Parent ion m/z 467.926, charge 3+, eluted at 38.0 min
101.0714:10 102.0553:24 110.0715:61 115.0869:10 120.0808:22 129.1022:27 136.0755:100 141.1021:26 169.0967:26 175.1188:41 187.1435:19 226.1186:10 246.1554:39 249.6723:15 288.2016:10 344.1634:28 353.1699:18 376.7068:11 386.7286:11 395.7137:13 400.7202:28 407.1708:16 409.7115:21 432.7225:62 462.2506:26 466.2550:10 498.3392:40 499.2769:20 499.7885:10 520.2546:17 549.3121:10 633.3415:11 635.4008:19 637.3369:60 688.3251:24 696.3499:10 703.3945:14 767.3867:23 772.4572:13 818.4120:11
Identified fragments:
175.1188	y1
407.1708	y3
520.2546	y4
633.3415	y5
637.3369	y11^2+
169.0967	b2-17
376.7068	b7-17^2+
462.2506	parent-17^3+
101.0714	imm(Q)
102.0553	imm(E)
Interpretation: KGDRIAQLICER
Confidence: high, 90%
Chemical formula: C58H104N20O18S | Organism: Homo sapiens | Precursor neutral mass: 1400.756 Da | Order not shown by the fragments: G2-Q7, C10-E11
Another precursor seems to contribute: HLEHSTIIYEDPQHHPLLR (5+), giving y2 288.2016, y4 498.3392, y5 635.4008, y6 772.4572, b7 818.4120

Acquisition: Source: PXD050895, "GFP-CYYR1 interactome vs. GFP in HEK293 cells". Species: Homo sapiens. Conditions of this sample: strain: HEK293; material: cell lysate; extract: GFP-Trap affinity pull-down. The protease used was trypsin. The spectra come from Q Exactive HF-X, and fragmentation was by HCD.